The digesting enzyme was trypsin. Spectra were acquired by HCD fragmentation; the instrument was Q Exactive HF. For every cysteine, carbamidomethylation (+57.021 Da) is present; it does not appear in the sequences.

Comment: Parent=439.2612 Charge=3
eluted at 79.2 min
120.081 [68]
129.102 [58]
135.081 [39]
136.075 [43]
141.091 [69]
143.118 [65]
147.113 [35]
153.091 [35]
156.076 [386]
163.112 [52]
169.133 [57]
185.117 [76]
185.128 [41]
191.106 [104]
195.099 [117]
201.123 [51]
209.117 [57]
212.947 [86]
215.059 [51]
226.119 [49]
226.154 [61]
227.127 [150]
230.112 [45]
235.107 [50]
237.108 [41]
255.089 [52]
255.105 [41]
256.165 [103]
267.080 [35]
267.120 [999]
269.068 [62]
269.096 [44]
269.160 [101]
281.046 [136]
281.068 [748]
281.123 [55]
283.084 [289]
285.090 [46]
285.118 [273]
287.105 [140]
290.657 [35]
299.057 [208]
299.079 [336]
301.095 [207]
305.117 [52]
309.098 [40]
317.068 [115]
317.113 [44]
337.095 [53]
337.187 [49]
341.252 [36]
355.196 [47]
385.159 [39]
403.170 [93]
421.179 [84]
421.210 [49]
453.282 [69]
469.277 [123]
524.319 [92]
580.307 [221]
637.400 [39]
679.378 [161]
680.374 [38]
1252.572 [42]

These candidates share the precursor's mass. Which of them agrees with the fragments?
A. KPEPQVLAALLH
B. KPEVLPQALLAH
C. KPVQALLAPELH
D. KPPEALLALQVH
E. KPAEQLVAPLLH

A = KPEPQVLAALLH. Ion matches (b and y): 10 for A, 5 for B, 7 for C, 2 for D and 4 for E.

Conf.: near certain
Ion assignments:
156.08	y1
226.15	b2
269.16	y2
290.66	b5++
337.19	b3-H2O
355.20	b3
453.28	y4
524.32	y5
580.31	b5
637.40	y6
679.38	b6